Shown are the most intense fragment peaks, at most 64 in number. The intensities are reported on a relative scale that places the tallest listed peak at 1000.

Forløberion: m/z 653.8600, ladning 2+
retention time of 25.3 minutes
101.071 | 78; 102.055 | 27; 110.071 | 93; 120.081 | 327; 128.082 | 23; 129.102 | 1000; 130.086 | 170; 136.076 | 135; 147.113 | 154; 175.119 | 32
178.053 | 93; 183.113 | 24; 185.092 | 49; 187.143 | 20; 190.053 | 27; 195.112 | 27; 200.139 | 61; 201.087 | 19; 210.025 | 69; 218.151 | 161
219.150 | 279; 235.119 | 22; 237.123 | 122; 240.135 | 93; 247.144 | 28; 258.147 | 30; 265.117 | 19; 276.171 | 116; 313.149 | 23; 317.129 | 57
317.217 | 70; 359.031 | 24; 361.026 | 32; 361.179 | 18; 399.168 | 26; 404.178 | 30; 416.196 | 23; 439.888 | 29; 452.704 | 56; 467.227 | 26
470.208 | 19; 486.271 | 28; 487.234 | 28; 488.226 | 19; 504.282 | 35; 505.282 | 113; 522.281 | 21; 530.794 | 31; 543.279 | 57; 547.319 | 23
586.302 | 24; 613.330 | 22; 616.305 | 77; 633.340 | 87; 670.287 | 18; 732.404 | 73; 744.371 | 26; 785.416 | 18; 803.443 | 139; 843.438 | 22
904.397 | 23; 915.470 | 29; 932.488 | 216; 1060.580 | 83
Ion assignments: [(147.113, "y1+ +K"), (218.151, "y2+ +A"), (317.217, "y3+ +V"), (505.282, "y5+ +GM"), (633.340, "y6+ +Q"), (732.404, "y7+ +V"), (803.443, "y8+ +A"), (932.488, "y9+ +E"), (1060.580, "y10+ +K"), (530.794, "y10++"), (247.144, "b2+ +VF"), (504.282, "b4+ +KE"), (129.102, "y1-H2O+"), (130.086, "y1-NH3+"), (200.139, "y2-H2O+"), (616.305, "y6-NH3+"), (915.470, "y9-NH3+"), (522.281, "y10-NH3++"), (486.271, "b4-H2O+"), (785.416, "b7-NH3+"), (219.150, "a2+"), (201.087, "int EA"), (240.135, "int KE-H2O"), (258.147, "int KE"), (276.171, "int FK"), (317.129, "int QGM"), (416.196, "int VQGM"), (101.071, "imm Q"), (102.055, "imm E"), (120.081, "imm F")]
Proposed peptide: VFKEAVQGMVAK (0.90)
Mods: none
Formula: C59H99N15O16S
Error: -4.6 ppm
Share of listed intensity explained: 74%
Precursor neutral mass: 1305.705 Da
Residues whose order the peaks leave open: V1-F2, G8-M9

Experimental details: Sample source (organism): Homo sapiens. Conditions of this sample: material: ejaculated spermatozoa. Digestion of the proteins employed trypsin. Fragmentation technique: HCD.